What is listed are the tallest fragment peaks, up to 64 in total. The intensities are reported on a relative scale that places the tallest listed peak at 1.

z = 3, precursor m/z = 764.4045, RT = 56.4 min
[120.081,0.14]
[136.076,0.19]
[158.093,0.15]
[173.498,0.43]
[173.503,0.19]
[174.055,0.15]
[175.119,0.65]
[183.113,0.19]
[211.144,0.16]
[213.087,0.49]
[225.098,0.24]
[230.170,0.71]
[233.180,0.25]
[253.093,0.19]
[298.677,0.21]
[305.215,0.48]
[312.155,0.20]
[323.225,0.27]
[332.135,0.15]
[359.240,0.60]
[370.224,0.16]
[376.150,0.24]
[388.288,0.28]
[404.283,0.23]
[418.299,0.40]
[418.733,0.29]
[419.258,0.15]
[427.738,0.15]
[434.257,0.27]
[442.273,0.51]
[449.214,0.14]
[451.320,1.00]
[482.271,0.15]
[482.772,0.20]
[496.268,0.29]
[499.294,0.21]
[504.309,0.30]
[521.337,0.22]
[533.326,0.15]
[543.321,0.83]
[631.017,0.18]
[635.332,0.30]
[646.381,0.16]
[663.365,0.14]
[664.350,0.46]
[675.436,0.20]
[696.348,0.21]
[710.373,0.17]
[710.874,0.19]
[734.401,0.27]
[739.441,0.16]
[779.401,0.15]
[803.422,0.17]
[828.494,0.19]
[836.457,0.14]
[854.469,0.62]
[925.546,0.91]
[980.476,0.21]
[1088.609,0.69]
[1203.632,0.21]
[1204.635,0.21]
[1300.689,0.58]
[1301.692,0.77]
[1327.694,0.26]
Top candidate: (tmtpro)-HTPVDHPDYPLLQDALR (0.99)
Modifications: a TMTpro tag on the N-terminus
Formula: C97[13C]7H160N26[15N]2O30
Monoisotopic mass: 2290.2031 Da
Precursor mass error: -5.0 ppm
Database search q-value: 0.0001
Protein match: Active breakpoint cluster region-related protein (Abr, A0A0G2JTR4)
Taxon: Rattus norvegicus
Precursor neutral mass: 2290.192 Da
Stretches of unproven order: P3-V4, L11-D14, A15-L16
Peak annotations: 136.076 -> Imm-Y, 158.093 -> y1-NH3, 175.119 -> y1, 305.215 -> intact tag, 312.155 -> int. PVD, 359.240 -> y3, 370.224 -> b4++, 376.150 -> int. PDY, 418.733 -> b5-H2O++, 427.738 -> b5++, 442.273 -> b1, 449.214 -> int. PVDH, 496.268 -> b6++, 543.321 -> b2, 710.373 -> y12-H2O++, 710.874 -> y12-H2O++ isotope, 739.441 -> b4, 828.494 -> y7, 836.457 -> b5-H2O, 854.469 -> b5, 925.546 -> y8, 1088.609 -> y9, 1203.632 -> y10, 1204.635 -> y10 isotope, 1300.689 -> y11, 1301.692 -> y11 isotope

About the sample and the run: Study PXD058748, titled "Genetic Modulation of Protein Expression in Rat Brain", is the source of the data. The material is from Rattus norvegicus. Conditions of this sample: material: whole brain. The protease here was trypsin. MS2 spectra: HCD, acquired on Orbitrap Fusion.